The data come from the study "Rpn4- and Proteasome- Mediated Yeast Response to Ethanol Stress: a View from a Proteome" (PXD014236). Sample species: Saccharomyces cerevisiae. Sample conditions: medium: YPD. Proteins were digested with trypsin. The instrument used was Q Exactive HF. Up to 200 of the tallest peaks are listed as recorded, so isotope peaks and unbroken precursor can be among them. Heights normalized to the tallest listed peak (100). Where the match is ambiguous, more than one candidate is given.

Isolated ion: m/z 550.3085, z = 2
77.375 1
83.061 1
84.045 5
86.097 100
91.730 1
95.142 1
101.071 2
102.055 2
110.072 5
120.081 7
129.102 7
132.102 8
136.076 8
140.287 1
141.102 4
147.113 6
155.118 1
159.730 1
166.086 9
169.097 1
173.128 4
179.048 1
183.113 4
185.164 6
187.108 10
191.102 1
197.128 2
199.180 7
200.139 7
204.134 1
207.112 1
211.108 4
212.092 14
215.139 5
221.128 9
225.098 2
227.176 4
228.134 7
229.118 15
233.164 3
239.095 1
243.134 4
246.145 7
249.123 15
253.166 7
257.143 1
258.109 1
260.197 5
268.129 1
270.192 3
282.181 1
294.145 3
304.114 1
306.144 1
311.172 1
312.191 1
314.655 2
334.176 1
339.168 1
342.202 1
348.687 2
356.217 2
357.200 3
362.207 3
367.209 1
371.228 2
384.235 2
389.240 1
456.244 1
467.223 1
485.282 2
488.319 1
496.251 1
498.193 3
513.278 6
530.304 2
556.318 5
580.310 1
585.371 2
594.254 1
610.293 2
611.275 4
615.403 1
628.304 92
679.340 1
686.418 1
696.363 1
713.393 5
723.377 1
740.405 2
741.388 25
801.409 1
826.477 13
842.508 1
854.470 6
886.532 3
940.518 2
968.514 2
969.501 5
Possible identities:
  IRNEDLLNL (99%)
Chemical formula: C47H82N14O16
Precursor mass error: -0.8 ppm
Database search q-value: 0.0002
Source protein: Cysteine--tRNA ligase (YNL247W, P53852)
Protein positions: 639-647
Species: Saccharomyces cerevisiae
Neutral mass: 1098.602 Da
Specificity: one end was not made by the enzyme
Stretches of unproven order: I1-R2
Peaks accounted for: 84.045 = immonium E-H2O, 86.097 = immonium L/I, 102.055 = immonium E, 132.102 = y1, 199.180 = int LL-CO, 227.176 = int LL, 228.134 = y2-H2O, 229.118 = y2-NH3, 246.145 = y2, 253.166 = b2-NH3, 257.143 = b4^2+, 270.192 = b2, 306.144 = b5-NH3^2+, 314.655 = b5^2+, 342.202 = y3-NH3, 367.209 = b3-NH3, 384.235 = b3, 456.244 = int DLLN, 485.282 = a4, 496.251 = b4-NH3, 513.278 = b4, 610.293 = b5-H2O, 611.275 = b5-NH3, 628.304 = b5, 713.393 = a6, 723.377 = b6-H2O, 741.388 = b6, 826.477 = a7, 854.470 = b7, 940.518 = a8, 968.514 = b8, 969.501 = y8-NH3